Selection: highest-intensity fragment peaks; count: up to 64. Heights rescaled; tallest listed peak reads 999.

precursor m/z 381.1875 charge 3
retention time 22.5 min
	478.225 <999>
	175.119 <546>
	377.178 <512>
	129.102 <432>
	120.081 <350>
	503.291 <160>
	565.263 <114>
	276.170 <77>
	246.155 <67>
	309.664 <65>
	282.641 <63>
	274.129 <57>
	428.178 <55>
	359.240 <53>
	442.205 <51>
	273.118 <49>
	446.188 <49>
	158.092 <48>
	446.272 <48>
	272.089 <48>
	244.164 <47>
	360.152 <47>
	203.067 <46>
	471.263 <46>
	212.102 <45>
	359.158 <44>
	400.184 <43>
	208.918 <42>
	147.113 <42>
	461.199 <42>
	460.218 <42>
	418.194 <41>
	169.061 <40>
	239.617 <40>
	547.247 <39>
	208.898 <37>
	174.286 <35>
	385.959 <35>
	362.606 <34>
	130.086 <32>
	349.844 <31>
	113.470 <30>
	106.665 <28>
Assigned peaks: 175.119 y1 | 377.178 y3 | 276.170 b2 | 478.225 b4 | 239.617 b4 2+ | 565.263 b5 | 158.092 y1-NH3 | 273.118 y2-NH3 | 360.152 y3-NH3 | 460.218 b4-H2O | 461.199 b4-NH3 | 547.247 b5-H2O | 274.129 b5-H2O 2+ | 418.194 b8-NH3 2+ | 203.067 int(SD) | 120.081 imm. F
Best match: FKSDSVTSDR [0.98]
Modifications: none | Theoretical neutral mass: 1140.5411 Da | Bond coverage: 5 of 9 | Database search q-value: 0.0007 | Organism: Homo sapiens | Precursor neutral mass: 1140.541 Da | Order not fixed by the main ion series: F1-K2, S3-D4, V6-T7, S8-D9

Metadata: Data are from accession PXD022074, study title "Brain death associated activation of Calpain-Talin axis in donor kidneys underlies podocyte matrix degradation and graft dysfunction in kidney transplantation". Derived from Homo sapiens. Sample conditions: run type: fraction series; material: kidney cortex biopsy, pooled; fraction: gel slice 02. Peptides were produced with trypsin as the protease. The instrument was Q Exactive HF.